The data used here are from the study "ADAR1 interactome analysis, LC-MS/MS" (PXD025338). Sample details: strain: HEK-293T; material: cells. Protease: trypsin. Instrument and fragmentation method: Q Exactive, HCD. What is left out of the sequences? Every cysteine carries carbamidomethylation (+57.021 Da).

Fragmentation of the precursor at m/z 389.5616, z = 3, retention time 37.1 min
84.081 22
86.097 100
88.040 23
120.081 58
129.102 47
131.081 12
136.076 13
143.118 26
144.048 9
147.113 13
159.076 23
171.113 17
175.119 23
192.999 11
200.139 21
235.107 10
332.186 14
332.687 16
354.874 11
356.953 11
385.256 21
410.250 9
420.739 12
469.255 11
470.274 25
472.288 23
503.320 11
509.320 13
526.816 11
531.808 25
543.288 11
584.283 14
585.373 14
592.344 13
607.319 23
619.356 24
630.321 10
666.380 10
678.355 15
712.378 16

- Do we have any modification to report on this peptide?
  Nope.

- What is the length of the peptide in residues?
  A total of 9 residues.

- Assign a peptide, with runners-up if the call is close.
  NLVKKDFFR
Probability: 99%

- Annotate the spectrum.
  {"86.097": "imm. L/I", "120.081": "imm. F", "470.274": "y7(2+)", "88.040": "imm. D", "175.119": "y1", "84.081": "imm. K-NH3", "200.139": "a2", "712.378": "y5", "584.283": "y4", "420.739": "y6(2+)", "526.816": "y8(2+)", "469.255": "y3"}

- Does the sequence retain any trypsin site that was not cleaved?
  Missed after K4 and K5; count 2.

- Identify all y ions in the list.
  y1, y3, y4, y5, y6, y7 and y8.

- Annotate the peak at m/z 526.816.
  Identity of m/z 526.816: y8(2+) - the last 8 residues (LVKKDFFR), charge 2+.